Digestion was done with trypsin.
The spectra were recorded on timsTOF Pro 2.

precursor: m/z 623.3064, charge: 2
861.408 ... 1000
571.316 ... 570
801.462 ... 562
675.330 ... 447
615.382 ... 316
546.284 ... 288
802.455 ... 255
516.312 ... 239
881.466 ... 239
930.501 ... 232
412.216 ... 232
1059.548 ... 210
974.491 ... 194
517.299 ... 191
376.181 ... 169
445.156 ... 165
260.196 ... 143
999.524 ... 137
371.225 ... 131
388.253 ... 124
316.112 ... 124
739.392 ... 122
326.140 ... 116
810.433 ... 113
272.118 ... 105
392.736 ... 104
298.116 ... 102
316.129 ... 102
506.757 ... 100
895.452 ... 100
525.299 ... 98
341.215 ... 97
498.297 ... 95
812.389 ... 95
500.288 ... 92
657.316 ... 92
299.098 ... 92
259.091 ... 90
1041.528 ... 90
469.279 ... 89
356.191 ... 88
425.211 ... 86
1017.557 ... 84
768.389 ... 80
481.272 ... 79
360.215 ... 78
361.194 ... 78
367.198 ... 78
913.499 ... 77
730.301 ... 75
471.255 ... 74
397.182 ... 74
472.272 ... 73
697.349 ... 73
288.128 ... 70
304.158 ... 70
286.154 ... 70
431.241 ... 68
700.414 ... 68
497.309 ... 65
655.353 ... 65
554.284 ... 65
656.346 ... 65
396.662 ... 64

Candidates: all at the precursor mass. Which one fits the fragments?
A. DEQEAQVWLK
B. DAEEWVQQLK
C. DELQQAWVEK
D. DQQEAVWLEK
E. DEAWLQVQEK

Candidate B.

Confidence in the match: 99%
Interpreted peaks:
  260.196 y2 +LK
  388.253 y3 +Q
  516.312 y4 +Q
  615.382 y5 +V
  801.462 y6 +W
  930.501 y7 +E
  1059.548 y8 +E
  316.112 b3 +DAE
  445.156 b4 +E
  730.301 b6 +WV
  371.225 y3-NH3
  1041.528 y8-H2O
  356.191 internal-VQQ